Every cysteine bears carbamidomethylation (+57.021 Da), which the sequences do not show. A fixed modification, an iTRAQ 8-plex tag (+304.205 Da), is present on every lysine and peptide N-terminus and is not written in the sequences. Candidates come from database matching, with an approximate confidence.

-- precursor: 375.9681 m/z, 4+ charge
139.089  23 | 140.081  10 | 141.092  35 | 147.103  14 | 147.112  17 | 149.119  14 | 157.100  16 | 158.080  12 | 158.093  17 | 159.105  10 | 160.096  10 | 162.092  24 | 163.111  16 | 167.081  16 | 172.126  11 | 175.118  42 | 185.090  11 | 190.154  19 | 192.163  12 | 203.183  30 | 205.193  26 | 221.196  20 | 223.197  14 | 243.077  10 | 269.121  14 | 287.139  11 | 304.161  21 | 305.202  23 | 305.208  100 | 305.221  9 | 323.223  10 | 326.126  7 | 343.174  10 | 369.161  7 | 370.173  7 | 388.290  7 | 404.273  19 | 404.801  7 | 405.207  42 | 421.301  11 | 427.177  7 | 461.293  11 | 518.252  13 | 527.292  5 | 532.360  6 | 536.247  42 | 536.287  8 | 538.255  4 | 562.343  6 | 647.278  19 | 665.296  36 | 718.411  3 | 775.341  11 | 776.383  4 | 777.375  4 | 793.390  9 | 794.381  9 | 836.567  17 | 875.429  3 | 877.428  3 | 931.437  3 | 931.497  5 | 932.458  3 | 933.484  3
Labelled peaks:
y1-17: 158.093
y1: 175.118
y2: 304.161
cleaved tag: 305.208
y3: 405.207
y4: 536.247
y5-18: 647.278
y5: 665.296
b2: 836.567
Proposed sequence: VKEMTER (prob. 99%)
Modified residues: only the fixed ones; Chemical formula: C50[13C]14H113N17[15N]2O19S; Error: -10.5 ppm; Bond coverage: 5 of 6; Observed mass: 1499.843 Da

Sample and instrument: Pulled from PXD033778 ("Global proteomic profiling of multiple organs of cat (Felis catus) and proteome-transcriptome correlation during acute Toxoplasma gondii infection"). The sample was obtained from Felis catus. Proteins were cut into peptides with trypsin. Measurements were performed with TripleTOF 5600 as the instrument.